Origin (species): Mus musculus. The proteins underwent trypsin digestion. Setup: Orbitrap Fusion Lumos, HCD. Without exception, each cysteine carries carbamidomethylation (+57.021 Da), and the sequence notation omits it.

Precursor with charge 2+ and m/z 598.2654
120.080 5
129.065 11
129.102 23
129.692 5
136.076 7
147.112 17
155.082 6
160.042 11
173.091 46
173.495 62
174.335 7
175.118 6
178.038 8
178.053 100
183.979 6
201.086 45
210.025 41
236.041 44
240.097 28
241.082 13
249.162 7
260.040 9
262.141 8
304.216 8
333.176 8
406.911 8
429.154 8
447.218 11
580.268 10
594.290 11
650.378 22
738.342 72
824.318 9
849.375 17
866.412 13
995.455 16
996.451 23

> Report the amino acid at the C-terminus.
K (lysine).

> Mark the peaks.
y(1) +K = 147.11, y(2) +D = 262.14, y(3) +A = 333.18, y(4) +N = 447.22, y(5) +F = 594.29, y(7) +GS = 738.34, y(8) +Q = 866.41, y(9) +E = 995.46, b(2) +AE = 201.09, y(1)-H2O = 129.10, y(8)-NH3 = 849.38, a(2) = 173.09, immonium F = 120.08

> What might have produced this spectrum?
AEEQGSFNADK
Conf.: almost certain, 99%
Other possibilities: none close